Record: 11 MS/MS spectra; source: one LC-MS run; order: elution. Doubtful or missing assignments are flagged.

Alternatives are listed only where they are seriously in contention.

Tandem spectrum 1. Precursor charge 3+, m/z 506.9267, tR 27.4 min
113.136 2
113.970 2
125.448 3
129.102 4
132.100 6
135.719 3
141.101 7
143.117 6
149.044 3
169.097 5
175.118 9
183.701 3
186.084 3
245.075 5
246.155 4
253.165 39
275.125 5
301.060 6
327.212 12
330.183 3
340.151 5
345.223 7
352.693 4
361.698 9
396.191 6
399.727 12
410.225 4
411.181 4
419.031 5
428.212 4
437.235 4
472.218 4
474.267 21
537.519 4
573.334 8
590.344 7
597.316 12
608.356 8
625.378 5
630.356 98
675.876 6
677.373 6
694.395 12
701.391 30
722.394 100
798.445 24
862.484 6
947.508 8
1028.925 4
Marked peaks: no assignments
Best candidate: unidentified

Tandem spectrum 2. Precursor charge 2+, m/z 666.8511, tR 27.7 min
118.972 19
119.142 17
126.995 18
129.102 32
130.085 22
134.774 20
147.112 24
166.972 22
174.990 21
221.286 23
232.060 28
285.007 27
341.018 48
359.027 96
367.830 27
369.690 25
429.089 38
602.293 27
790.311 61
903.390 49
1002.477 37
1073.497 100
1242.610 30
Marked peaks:
1073.50,b9
790.31,b6
903.39,b7
129.10,y1-H2O
147.11,y1
130.09,y1-NH3
Best candidate: (cam)-C(cam)RETGEIVAIK
Match confidence: 0.65

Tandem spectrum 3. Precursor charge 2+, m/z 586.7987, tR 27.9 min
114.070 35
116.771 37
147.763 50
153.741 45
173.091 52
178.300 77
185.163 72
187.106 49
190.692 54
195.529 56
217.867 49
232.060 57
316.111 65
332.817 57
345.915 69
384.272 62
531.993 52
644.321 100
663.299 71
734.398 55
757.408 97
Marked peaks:
644.32,y6
757.41,y7
316.11,b3
173.09,a2
Best candidate: AEDVIGPDVEK picked at isotope +1
Match confidence: 0.65

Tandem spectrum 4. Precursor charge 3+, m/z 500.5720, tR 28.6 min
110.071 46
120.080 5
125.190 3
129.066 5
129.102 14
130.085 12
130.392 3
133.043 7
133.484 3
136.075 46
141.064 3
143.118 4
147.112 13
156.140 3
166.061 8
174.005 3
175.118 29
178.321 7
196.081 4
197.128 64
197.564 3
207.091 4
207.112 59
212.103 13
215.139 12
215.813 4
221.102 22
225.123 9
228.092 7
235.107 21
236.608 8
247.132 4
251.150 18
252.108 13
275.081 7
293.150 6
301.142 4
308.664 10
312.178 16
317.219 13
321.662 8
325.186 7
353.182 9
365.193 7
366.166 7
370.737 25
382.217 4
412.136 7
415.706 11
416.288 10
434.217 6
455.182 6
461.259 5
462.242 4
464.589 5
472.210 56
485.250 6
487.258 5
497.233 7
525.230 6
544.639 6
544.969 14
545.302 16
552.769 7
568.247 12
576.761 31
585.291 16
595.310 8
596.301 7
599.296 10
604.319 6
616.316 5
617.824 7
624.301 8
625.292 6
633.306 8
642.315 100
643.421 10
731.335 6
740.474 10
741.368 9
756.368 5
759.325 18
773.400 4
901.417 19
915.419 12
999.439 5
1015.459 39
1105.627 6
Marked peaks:
642.32,y5
207.11,a2
472.21,y3
110.07,immonium H
136.08,immonium Y
1015.46,y8
576.76,y9++
175.12,y1
235.11,b2
901.42,y7
759.33,b6
251.15,internal-IH
585.29,y4
312.18,y2
252.11,internal-HN
568.25,y9-NH3++
915.42,b8
599.30,b5
321.66,y5++
236.61,y3++
633.31,y10++
365.19,internal-IHN
275.08,internal-NC(cam)
228.09,y3-NH3++
133.04,immonium C(cam)
731.34,a6
625.29,y5-NH3
485.25,b4
455.18,y3-NH3
293.15,y4++
Best candidate: AYIHNC(cam)VGIC(cam)HR
Match confidence: 0.99

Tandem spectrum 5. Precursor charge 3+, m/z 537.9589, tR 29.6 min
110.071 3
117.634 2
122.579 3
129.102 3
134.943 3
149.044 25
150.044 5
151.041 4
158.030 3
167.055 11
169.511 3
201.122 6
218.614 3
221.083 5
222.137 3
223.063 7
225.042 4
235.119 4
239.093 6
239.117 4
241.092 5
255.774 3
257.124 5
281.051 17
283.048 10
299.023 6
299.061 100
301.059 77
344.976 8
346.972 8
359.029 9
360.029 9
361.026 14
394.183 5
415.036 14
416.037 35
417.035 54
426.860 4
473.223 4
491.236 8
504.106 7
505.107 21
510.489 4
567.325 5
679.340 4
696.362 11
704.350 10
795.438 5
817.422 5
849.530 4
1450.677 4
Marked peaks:
696.36,b6
704.35,y6
491.24,y4
201.12,a2
817.42,y7
394.18,y3
795.44,b7
257.12,y2
239.12,y2-H2O
679.34,b6-NH3
473.22,y4-H2O
110.07,immonium H
Best candidate: DIKPQNVLVNPHTH
Match confidence: 0.90

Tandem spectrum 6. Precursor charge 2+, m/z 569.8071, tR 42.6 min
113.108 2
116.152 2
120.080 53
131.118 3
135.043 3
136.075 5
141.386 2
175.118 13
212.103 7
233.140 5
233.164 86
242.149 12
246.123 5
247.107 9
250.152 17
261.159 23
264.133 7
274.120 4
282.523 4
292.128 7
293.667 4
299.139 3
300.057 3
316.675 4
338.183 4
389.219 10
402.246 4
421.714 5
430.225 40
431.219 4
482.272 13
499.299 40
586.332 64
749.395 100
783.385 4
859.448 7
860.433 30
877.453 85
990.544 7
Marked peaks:
749.40,y6
233.16,a2
877.45,y7
586.33,y5
120.08,immonium F
499.30,y4
430.23,y7-H2O++
860.43,y7-NH3
261.16,b2
250.15,y4++
482.27,y4-NH3
175.12,y1
242.15,internal-LQ
389.22,b3
859.45,y7-H2O
212.10,internal-PN
264.13,internal-QY-CO
990.54,y8
292.13,internal-QY
136.08,immonium Y
293.67,y5++
402.25,y3
Best candidate: FLQYSPNLR picked at isotope +1
Match confidence: 0.99

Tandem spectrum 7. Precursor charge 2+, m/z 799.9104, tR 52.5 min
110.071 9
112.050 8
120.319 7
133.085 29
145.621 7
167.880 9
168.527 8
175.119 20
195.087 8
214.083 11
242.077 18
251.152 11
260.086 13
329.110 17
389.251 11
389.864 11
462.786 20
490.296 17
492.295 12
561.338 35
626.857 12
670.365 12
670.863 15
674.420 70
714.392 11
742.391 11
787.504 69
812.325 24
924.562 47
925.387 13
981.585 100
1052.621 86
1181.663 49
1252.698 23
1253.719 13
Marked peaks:
981.59,y9
1052.62,y10
674.42,y6
787.50,y7
1181.66,y11
924.56,y8
561.34,y5
812.33,b9
1252.70,y12
175.12,y1
462.79,y8++
242.08,b3-H2O
329.11,b4-H2O
490.30,y4
670.86,y13++ isotope
925.39,b10
260.09,b3
670.37,y13++
626.86,y12++
742.39,y15++
251.15,internal-HI
389.25,y3
110.07,immonium H
195.09,internal-GH
Best candidate: DGSSAEAGHIIATTIR
Match confidence: 0.99

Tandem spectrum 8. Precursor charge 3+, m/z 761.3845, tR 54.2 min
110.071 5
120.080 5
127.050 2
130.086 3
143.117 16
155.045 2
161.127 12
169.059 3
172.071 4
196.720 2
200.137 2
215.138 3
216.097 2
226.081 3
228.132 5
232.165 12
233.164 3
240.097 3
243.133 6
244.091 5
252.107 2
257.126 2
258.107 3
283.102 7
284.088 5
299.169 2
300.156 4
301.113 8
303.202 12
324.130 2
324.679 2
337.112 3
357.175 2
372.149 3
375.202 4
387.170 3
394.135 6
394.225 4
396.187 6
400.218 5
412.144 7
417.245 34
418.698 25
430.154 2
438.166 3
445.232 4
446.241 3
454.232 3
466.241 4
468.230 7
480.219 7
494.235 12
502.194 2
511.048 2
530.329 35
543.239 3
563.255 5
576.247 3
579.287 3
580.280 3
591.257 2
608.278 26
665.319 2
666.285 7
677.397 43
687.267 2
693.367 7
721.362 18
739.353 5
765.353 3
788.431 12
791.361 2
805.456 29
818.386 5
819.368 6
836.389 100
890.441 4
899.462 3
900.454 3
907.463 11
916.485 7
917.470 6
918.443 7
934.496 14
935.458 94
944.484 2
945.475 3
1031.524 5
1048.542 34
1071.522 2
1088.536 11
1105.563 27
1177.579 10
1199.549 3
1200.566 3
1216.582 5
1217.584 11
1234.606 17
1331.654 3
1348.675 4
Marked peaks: no assignments
Best candidate: unidentified

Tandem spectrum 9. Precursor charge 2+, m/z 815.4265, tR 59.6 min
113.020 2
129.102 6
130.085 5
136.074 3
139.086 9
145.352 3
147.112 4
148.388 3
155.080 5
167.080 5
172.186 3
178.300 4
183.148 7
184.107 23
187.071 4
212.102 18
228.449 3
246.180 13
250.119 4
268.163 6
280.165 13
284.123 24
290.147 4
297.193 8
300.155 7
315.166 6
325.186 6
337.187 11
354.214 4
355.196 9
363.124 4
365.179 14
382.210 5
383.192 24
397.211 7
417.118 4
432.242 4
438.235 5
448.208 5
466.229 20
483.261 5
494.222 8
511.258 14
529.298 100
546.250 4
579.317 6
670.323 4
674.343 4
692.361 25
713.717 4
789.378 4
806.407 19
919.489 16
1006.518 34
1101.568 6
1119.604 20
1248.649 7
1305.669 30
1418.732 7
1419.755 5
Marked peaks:
529.30,y5
1006.52,y9
1305.67,y12
692.36,y6
383.19,internal-PGEV
284.12,internal-PGE
184.11,a2
1119.60,y10
806.41,y7
212.10,b2
919.49,y8
511.26,b5
246.18,y2
297.19,a3
1248.65,y11
1418.73,y13
397.21,internal-PLGE
300.16,internal-LGE
315.17,internal-SLN
1101.57,b10
129.10,y1-H2O
325.19,b3
382.21,b4
155.08,internal-PG
130.09,y1-NH3
147.11,y1
789.38,y7-NH3
674.34,y6-H2O
432.24,y4
354.21,a4
187.07,internal-GE
136.07,immonium Y
Best candidate: (cam)-GPLGELSLNYPGEVK
Match confidence: 0.65

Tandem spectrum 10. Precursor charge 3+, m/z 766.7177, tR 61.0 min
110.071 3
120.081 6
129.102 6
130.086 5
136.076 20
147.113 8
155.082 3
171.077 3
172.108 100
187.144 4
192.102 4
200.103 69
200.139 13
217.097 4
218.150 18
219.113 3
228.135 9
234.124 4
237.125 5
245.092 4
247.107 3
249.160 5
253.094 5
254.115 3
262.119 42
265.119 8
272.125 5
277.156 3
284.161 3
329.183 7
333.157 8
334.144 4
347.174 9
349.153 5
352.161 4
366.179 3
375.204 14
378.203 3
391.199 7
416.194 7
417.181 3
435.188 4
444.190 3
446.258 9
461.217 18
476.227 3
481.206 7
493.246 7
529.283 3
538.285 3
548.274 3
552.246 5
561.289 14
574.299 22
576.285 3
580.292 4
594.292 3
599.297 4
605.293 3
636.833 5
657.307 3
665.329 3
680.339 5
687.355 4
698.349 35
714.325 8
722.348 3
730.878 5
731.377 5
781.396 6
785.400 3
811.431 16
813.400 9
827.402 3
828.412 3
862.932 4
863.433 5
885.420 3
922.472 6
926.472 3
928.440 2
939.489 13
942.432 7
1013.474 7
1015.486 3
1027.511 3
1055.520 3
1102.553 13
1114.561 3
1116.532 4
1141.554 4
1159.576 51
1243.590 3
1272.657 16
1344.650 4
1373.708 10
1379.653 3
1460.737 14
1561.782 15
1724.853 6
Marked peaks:
172.11,a2
200.10,b2
1159.58,y10
262.12,internal-FN
698.35,y6
574.30,b5
136.08,immonium Y
218.15,y2
461.22,b4
811.43,y7
1272.66,y11
1561.78,y14
375.20,internal-FNL
1460.74,y13
561.29,y5
1102.55,y9
200.14,y2-H2O
939.49,y8
1373.71,y12
446.26,y4
228.14,internal-NL
347.17,b3
147.11,y1
265.12,internal-YT
333.16,internal-AFN
481.21,internal-HDVE
391.20,internal-NLY
329.18,y3-H2O
922.47,y8-NH3
781.40,y14++
1724.85,y15
129.10,y1-H2O
120.08,immonium F
731.38,y13++ isotope
636.83,y11++
863.43,y15++ isotope
349.15,internal-GYQ
249.16,internal-LY-CO
730.88,y13++
237.13,internal-YT-CO
680.34,y6-H2O
130.09,y1-NH3
253.09,internal-HD
580.29,y10++
862.93,y15++
1141.55,y10-H2O
234.12,internal-FN-CO
352.16,internal-HDV
687.36,y12++
247.11,internal-YT-H2O
444.19,b4-NH3
277.16,internal-LY
366.18,internal-IHD
378.20,internal-LYT
219.11,internal-AF
110.07,immonium H
Best candidate: (cam)-AAFNLYTSTLGYQIHDVEAK
Match confidence: 0.70

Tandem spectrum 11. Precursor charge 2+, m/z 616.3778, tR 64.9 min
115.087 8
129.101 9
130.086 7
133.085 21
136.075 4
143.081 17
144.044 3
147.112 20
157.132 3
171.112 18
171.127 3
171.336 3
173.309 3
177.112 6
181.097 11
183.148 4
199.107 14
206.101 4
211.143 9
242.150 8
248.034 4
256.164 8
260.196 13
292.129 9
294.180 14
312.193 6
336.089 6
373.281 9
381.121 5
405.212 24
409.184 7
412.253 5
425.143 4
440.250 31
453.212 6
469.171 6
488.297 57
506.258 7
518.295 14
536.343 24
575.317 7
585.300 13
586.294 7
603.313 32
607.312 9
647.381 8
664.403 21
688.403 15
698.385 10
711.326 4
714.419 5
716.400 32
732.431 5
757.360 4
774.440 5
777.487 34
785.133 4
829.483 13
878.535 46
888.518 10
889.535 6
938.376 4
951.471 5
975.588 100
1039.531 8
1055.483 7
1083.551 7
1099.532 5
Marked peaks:
975.59,y8
488.30,y8++
878.54,y7
777.49,y6
716.40,internal-PTIQYL
603.31,internal-PTIQY
440.25,internal-PTIQ
536.34,y4
405.21,internal-IQY
664.40,y5
147.11,y1
171.11,internal-PT-CO
143.08,b2
199.11,internal-PT
294.18,internal-IPT-H2O
518.30,internal-IQYL
260.20,y2
181.10,internal-PT-H2O
292.13,internal-QY
373.28,y3
129.10,y1-H2O
211.14,internal-IP
647.38,y5-NH3
256.16,b3
242.15,internal-IQ
115.09,a2
130.09,y1-NH3
506.26,internal-TIQY
312.19,internal-IPT
183.15,internal-IP-CO
136.08,immonium Y
Best candidate: AAIPTIQYLIK picked at isotope +1
Match confidence: 0.99

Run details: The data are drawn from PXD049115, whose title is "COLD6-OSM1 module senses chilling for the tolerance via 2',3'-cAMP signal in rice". Biological source: Oryza sativa. Experimental condition: material: seedling; genotype: COLD6ind-GFP transgenic; treatment: chilling 4 °C; time: 1 h chilling, three-leaf stage; extract: anti-GFP co-immunoprecipitation. Protein cleavage by trypsin. These are HCD spectra acquired on Orbitrap Fusion Lumos.